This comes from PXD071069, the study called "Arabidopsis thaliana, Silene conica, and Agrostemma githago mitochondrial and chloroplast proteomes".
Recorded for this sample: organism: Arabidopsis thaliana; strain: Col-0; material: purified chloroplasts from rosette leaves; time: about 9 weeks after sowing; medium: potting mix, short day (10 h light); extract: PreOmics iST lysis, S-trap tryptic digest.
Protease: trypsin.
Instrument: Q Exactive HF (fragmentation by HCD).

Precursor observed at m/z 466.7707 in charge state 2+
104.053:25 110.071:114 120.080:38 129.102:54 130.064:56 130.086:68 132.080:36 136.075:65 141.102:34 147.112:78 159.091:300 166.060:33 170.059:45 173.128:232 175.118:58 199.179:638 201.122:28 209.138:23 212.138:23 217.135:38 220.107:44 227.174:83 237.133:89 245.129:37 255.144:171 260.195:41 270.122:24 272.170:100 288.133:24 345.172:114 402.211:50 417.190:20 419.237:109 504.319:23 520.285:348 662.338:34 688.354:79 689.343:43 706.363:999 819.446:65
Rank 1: LIWTFPR [0.99]
PTMs: none; Elemental formula: C47H69N11O9; Theoretical neutral mass: 931.5280 Da; Error: -1.2 ppm; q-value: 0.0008; Order not shown by the fragments: none
Identified fragments:
  120.080 imm. F
  159.091 imm. W
  175.118 y1
  199.179 a2
  227.174 b2
  245.129 int FP
  255.144 y2-NH3
  270.122 int WT-H2O
  272.170 y2
  288.133 int WT
  345.172 y5-NH3++
  402.211 y3-NH3
  419.237 y3
  520.285 y4
  688.354 y5-H2O
  689.343 y5-NH3
  706.363 y5
  819.446 y6